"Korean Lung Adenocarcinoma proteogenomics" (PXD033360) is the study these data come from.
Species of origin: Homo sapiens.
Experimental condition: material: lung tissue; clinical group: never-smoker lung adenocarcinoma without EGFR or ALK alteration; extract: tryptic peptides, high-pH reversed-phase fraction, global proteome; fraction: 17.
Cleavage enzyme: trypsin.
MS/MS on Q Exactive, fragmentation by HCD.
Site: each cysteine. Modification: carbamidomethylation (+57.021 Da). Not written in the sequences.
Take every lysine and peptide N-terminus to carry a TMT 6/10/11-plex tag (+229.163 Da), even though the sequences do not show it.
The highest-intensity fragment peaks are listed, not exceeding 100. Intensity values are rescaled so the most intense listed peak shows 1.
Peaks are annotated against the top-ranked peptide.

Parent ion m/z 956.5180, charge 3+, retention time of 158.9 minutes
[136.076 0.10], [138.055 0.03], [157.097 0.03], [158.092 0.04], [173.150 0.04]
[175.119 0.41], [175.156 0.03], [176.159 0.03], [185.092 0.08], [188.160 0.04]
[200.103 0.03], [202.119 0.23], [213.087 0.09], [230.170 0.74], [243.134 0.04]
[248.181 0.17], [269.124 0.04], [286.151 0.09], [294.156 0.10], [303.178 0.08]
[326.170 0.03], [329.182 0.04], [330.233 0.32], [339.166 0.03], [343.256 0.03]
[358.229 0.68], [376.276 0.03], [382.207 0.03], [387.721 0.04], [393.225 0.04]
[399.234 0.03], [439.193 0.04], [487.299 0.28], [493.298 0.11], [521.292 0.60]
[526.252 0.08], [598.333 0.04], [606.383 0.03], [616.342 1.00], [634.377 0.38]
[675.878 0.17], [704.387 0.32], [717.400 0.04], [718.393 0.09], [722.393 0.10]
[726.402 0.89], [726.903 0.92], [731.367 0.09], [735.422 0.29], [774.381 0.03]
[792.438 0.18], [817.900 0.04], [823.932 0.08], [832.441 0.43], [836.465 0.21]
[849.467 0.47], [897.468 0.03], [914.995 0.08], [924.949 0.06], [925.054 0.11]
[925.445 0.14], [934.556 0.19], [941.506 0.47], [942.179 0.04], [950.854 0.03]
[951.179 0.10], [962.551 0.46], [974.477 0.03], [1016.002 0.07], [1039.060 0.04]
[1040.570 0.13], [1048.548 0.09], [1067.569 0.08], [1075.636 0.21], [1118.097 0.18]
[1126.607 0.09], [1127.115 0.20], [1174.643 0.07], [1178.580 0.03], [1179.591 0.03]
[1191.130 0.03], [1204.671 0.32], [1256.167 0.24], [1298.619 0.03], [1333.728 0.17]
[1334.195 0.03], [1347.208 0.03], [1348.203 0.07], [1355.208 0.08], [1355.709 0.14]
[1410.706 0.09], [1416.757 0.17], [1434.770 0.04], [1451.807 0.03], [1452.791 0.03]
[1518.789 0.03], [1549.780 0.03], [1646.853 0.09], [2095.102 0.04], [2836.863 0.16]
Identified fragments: y5 (616.342), y13++ isotope (726.903), y13++ (726.402), cleaved tag (230.170), b1 (358.229), b2 (521.292), y8 (941.506), b6 (849.467), b7 (962.551), y15++ (832.441), y1 (175.119), b3 (634.377), b9 (1204.671), a1 (330.233), b4 (735.422), y4 (487.299), b8 (1075.636), b19++ isotope (1127.115), a7 (934.556), b5 (792.438), b19-NH3++ (1118.097), y12-NH3 (1333.728), b11 (1416.757), y12++ (675.878), y9 (1040.570), a2 (493.298), imm. Y (136.076), b19++ (1126.607), y6 (731.367), b4-NH3 (718.393), internal PD (213.087), y2-NH3 (286.151), y15-NH3 (1646.853), internal PD-CO (185.092), y15-NH3++ (823.932), y2 (303.178), internal PLDEA (526.252), y1-NH3 (158.092), y5-H2O (598.333), y13-NH3 (1434.770), internal LTGG (329.182), internal IE (243.134), y3-NH3 (399.234), a3 (606.383), internal PLD (326.170), parent-NH3+++ (950.854), y13 (1451.807), b20++ (1191.130)
Candidates:
1) QYLTGGLIEPDTPGRVPLDEALQR - confident, 99%
PTMs: only the fixed ones
Theoretical neutral mass: 2866.5392 Da
Error: -2.4 ppm
Cleavages seen: 18 of 23
Protein's organism: Homo sapiens
Observed mass: 2866.532 Da
Specificity: one end was not made by the enzyme
Residues the ladder does not order: P10-D11, P13-R15, P17-L18, A21-L22